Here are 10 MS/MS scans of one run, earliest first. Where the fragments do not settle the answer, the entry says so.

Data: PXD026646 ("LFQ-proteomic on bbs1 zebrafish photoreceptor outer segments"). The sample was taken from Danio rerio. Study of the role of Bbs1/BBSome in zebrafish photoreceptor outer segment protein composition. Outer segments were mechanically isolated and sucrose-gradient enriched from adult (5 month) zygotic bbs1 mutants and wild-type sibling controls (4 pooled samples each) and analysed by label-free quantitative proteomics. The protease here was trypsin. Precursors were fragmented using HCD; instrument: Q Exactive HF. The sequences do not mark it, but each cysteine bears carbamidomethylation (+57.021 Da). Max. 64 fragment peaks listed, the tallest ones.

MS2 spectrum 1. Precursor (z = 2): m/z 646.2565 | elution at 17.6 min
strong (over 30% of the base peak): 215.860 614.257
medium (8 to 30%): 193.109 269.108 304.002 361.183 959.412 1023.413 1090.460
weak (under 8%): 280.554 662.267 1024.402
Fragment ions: b2 = 269.108, y3 = 361.183, p-CH4SO²⁺ = 614.257, y6 = 662.267, y9-CH4SO = 959.412, y9 = 1023.413
Proposed peptides: {"HMDM[Oxidation]VEGDEGR": "good"}
Formula: C49H78N16O21S2
Monoisotopic mass: 1290.4969 Da
Matched intensity: 41%
Backbone bonds with an ion: 3 of 10
Measured neutral mass: 1290.498 Da

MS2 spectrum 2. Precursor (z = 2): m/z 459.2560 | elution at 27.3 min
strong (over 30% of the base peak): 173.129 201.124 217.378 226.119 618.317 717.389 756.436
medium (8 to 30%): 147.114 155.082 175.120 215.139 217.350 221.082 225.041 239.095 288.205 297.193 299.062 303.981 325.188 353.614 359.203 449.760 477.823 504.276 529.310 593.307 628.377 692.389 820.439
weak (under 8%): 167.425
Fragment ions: a2 = 173.129, y1 = 175.120, b2 = 201.124, y2 = 288.205, y6²⁺ = 359.203, y4 = 504.276, y5 = 618.317, y6 = 717.389
Proposed peptides: {"TVVNSEIR": "firm"}
Formula: C38H68N12O14
Monoisotopic mass: 916.4978 Da
Matched intensity: 43%
Backbone bonds with an ion: 5 of 7
Measured neutral mass: 916.497 Da

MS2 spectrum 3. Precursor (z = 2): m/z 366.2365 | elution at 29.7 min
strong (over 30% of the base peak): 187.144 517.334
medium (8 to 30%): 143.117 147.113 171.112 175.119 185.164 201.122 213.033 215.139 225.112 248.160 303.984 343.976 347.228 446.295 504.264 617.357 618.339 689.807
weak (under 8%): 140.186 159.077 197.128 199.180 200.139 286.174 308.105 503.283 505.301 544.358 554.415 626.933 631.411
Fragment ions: int AV-CO = 143.117, y1 = 147.113, int AV = 171.112, a2 = 187.144, b2-H2O = 197.128, int VT = 201.122, b2 = 215.139, y2 = 248.160, b3 = 286.174, y3 = 347.228, y4 = 446.295, y5 = 517.334
Proposed peptides: {"TLAVVTK": "firm"}
Formula: C33H62N8O10
Monoisotopic mass: 730.4589 Da
Matched intensity: 58%
Backbone bonds with an ion: 5 of 6
Measured neutral mass: 730.458 Da

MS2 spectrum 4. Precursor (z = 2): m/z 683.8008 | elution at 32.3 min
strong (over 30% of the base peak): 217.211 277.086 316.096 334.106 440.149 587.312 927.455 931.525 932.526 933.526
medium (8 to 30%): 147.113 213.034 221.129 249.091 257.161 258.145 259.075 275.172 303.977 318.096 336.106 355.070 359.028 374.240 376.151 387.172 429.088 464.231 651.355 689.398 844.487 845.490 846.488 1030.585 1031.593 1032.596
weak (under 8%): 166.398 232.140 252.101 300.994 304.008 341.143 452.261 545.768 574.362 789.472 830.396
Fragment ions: a2 = 249.091, y2-NH3 = 257.161, b2-H2O = 259.075, b2 = 277.086, int PGAD = 341.143, b3-CH4SO = 376.151, b3 = 440.149, y9²⁺ = 464.231, y10²⁺ = 545.768, y5 = 587.312, y8 = 830.396, y9 = 927.455
Proposed peptides: {"M[Oxidation]EYPGADPDTVR": "good"}
Formula: C57H87N15O22S
Monoisotopic mass: 1365.5871 Da
Matched intensity: 30%
Backbone bonds with an ion: 4 of 11
Measured neutral mass: 1365.587 Da
Probable second peptide in the scan: EGM[Oxidation]VSGVNTVVQK, charge 2, m/z 682.35; its peaks: y1 = 147.113, y2 = 275.172, b3 = 334.106, y3 = 374.240, y8 = 844.487, y9 = 931.525, y10 = 1030.585

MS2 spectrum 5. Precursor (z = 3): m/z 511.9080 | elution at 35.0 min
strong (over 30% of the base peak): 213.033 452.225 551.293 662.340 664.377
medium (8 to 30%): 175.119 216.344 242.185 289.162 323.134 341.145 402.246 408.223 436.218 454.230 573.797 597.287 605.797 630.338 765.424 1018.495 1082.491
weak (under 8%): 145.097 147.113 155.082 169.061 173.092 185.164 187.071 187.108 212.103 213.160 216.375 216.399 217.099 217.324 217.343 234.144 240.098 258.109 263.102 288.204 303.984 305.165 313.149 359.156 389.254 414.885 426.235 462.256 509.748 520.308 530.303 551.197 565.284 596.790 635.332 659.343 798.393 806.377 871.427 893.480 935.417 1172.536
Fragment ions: y1 = 147.113, b2 = 263.102, y5 = 520.308, y6 = 635.332, y7 = 798.393, y11 = 1172.536
Proposed peptides: {"FDVGTDTYDTSGKK": "good"}
Formula: C66H100N16O26
Monoisotopic mass: 1532.6995 Da
Matched intensity: 3%
Backbone bonds with an ion: 6 of 13
Measured neutral mass: 1532.702 Da
Probable second peptide in the scan: EGATLVYGGR, charge 2, m/z 511.77; its peaks: y1 = 175.119, b2 = 187.071, b3 = 258.109, y3 = 289.162, b4 = 359.156, y4 = 452.225, y5 = 551.293, y6 = 664.377, y7 = 765.424, y9 = 893.480

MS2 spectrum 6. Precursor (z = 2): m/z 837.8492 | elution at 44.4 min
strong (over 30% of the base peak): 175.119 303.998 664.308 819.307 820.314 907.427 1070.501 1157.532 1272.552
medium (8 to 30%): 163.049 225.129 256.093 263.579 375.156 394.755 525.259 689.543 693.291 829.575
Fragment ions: y1 = 175.119, b3-H2O = 256.093, y5 = 664.308, y8 = 907.427, y9 = 1070.501, y10 = 1157.532, y11 = 1272.552
Proposed peptides: {"GSEEDSYSGVTDCIR": "good"}
Formula: C66H103N19O30S
Monoisotopic mass: 1673.6839 Da
Matched intensity: 48%
Backbone bonds with an ion: 6 of 14
Measured neutral mass: 1673.684 Da

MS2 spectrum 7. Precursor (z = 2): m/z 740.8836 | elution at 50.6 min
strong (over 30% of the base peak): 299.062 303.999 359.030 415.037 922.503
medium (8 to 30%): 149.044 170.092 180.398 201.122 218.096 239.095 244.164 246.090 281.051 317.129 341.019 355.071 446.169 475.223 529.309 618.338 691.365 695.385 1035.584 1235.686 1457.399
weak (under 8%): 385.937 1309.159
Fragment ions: a2 = 218.096, y2 = 244.164, b2 = 246.090, b3 = 317.129, b4 = 446.169, y12²⁺ = 618.338, y6 = 695.385, y9 = 922.503, y10 = 1035.584, y12 = 1235.686
Proposed peptides: {"NMAEIGAVHISNPK": "good"}
Formula: C63H105N19O20S
Monoisotopic mass: 1479.7504 Da
Matched intensity: 30%
Backbone bonds with an ion: 6 of 13
Measured neutral mass: 1479.753 Da

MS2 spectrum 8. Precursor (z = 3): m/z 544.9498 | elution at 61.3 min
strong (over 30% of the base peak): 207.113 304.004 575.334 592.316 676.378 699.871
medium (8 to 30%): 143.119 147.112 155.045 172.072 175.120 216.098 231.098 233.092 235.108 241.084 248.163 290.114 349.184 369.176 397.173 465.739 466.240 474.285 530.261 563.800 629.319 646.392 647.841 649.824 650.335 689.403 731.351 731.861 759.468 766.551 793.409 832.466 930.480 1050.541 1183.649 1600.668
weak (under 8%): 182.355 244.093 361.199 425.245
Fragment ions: y1 = 175.120, a2 = 207.113, b2 = 235.108, y3 = 349.184, y11²⁺ = 592.316, y6 = 646.392, y12-NH3²⁺ = 647.841, y13²⁺ = 699.871, y7 = 759.468, y11 = 1183.649
Proposed peptides: {"SFSQSAEHLALISSR": "good"}
Formula: C70H113N21O24
Monoisotopic mass: 1631.8267 Da
Matched intensity: 34%
Backbone bonds with an ion: 6 of 14
Measured neutral mass: 1631.828 Da

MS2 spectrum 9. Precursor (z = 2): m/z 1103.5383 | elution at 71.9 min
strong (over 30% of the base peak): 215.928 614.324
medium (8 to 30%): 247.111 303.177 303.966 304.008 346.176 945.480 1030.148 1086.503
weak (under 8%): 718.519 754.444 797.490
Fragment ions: b2 = 247.111, y2 = 303.177, b3 = 346.176, y5 = 614.324, y8 = 945.480
Proposed peptides: {"VM[Oxidation]VATQEQMNLAM[Oxidation]LPVDQR": "fair", "VM[Oxidation]VATQEQM[Oxidation]NLAMLPVDQR": "speculative"}
The fragments leave the site open.
Measured neutral mass: 2205.062 Da

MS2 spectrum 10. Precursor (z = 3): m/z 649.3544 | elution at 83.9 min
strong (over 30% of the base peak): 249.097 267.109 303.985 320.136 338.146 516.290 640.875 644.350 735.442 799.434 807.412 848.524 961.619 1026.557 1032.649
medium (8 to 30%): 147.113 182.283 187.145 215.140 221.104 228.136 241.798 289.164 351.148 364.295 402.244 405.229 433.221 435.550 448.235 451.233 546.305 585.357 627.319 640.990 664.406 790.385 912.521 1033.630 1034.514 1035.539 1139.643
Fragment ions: a2 = 187.145, b2 = 215.140, y2 = 289.164, y3 = 402.244, y4 = 516.290, y5-NH3 = 627.319, y5 = 644.350, y6-NH3 = 790.385, b7 = 799.434, y6 = 807.412, b8 = 912.521, b9 = 1026.557, b10 = 1139.643
Proposed peptides: {"TLLRDEALNIYQNLNR": "firm"}
Formula: C84H140N26O27
Monoisotopic mass: 1945.0381 Da
Matched intensity: 35%
Backbone bonds with an ion: 9 of 15
Measured neutral mass: 1945.041 Da
Probable second peptide in the scan: EHALLAFTLGVK, charge 2, m/z 649.88; its peaks: y1 = 147.113, b2 = 267.109, b3 = 338.146, b4 = 451.233, y6 = 664.406, y7 = 735.442, y8 = 848.524, y10 = 1032.649